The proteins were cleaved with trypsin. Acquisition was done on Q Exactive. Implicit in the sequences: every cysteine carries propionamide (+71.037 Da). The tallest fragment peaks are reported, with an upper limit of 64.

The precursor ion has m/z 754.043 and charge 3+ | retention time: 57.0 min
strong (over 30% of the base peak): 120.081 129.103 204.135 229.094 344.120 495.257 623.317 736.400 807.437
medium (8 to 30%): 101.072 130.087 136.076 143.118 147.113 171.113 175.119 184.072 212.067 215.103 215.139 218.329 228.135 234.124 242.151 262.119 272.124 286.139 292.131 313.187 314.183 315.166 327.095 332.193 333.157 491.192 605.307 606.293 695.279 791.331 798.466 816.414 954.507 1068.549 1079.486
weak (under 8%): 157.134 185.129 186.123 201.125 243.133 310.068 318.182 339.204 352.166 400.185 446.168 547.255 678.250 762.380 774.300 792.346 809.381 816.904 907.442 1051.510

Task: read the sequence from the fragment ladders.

Precursor record: m/z 754.043 | charge 3+ | neutral mass 2259.107 Da.

Starting from water plus a proton (19.018), the y series reads from the C-terminus:
y1 147.113: +128.095 = K
y2 204.135: +57.022 = G
y3 332.193: +128.058 = Q
y4 495.257: +163.064 = Y
y5 623.317: +128.060 = Q
y6 736.400: +113.083 = L/I
y7 807.437: +71.037 = A
y8 954.507: +147.070 = F
y9 1068.549: +114.042 = N
Interval from the last y ion to the full peptide (MH+): 1191.57 = a gap (residues unknown)

From the N-terminus, the b series, with one proton (1.007) as its origin:
b2 229.094: +228.087 = a gap that may be M + P, or N + N (this step gives no order)
b3 344.120: +115.026 = D
b4 491.192: +147.072 = F
b6 695.279: +204.087 = a gap that may be F + G (this step gives no order)
b ion 1079.486: +384.207 = a gap (residues unknown)

Given the precursor mass, the b ion at 1079.486 and the y ion at 1068.549 break bonds that are 113.09 apart: L/I

Reading, N- to C-terminus: [228.087 Da]DF[204.087 Da][384.207 Da]LNFALQYQGK (unresolved stretches are given as masses). Leu and Ile weigh the same, so both are written L.

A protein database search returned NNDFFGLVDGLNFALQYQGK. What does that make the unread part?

NN weighs 228.086, for the gap of 228.087.
FG weighs 204.090, for the gap of 204.087.
LVDG weighs 384.201, for the gap of 384.207.
The peptide's calculated mass is 2259.096 Da.

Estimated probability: 99%
Peaks accounted for:
m/z 101.072: Imm-Q
m/z 120.081: Imm-F
m/z 129.103: y1-H2O
m/z 130.087: y1-NH3
m/z 136.076: Imm-Y
m/z 143.118: int(GL-CO)
m/z 147.113: y1
m/z 157.134: int(AL-CO)
m/z 171.113: int(GL)
m/z 185.129: int(AL)
m/z 186.123: y2-H2O
m/z 204.135: y2
m/z 212.067: b2-NH3
m/z 215.103: int(VD)
m/z 228.135: int(LN)
m/z 229.094: b2
m/z 234.124: int(NF-CO)
m/z 242.151: int(LQ)
m/z 262.119: int(NF)
m/z 272.124: int(VDG)
m/z 286.139: int(DGL)
m/z 292.131: int(QY)
m/z 313.187: int(ALQ)
m/z 314.183: y3-H2O
m/z 315.166: y3-NH3
m/z 318.182: int(FGL)
m/z 327.095: b3-NH3
m/z 332.193: y3
m/z 333.157: int(NFA)
m/z 344.120: b3
m/z 352.166: int(FFG)
m/z 400.185: int(DGLN)
m/z 491.192: b4
m/z 495.257: y4
m/z 606.293: y5-NH3
m/z 623.317: y5
m/z 678.250: b6-NH3
m/z 695.279: b6
m/z 736.400: y6
m/z 791.331: b7-NH3
m/z 807.437: y7
m/z 954.507: y8
m/z 1068.549: y9
m/z 1079.486: b10